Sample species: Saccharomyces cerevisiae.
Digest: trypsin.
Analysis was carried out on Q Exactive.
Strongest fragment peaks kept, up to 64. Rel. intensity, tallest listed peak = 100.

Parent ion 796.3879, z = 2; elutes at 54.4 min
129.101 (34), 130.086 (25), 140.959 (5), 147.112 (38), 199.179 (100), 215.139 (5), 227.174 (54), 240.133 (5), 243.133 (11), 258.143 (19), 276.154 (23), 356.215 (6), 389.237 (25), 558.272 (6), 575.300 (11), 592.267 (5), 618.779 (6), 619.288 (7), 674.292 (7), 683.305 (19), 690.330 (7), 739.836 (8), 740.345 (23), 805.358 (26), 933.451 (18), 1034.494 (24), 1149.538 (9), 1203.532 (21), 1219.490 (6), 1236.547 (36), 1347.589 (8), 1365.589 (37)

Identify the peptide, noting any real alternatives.
  LLESDTKDDADLEK (very strong, 99%)

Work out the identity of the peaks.
199.179 a_2, 227.174 b_2, 147.112 y_1, 1365.589 y_12, 1236.547 y_11, 129.101 y_1-H2O, 805.358 y_7, 389.237 y_3, 130.086 y_1-NH3, 1034.494 y_9, 276.154 y_2, 1203.532 b_11, 683.305 y_12^2, 258.143 y_2-H2O, 933.451 y_8, 243.133 int LE, 575.300 y_5, 1347.589 y_12-H2O, 739.836 y_13^2, 674.292 y_12-H2O^2, 690.330 y_6, 618.779 y_11^2, 356.215 b_3, 558.272 b_5, 215.139 int LE-CO

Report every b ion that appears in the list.
b2, b3, b5 and b11.

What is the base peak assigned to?
m/z 199.179 is assigned as a_2, that is, the first 2 residues (LL), charge 1+, minus CO.

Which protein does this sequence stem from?
Bud site selection protein 4 (BUD4, P47136), residues 897 to 910.

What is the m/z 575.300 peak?
The ion observed at m/z 575.300 is y_5. It represents the last 5 residues (ADLEK), charge 1+.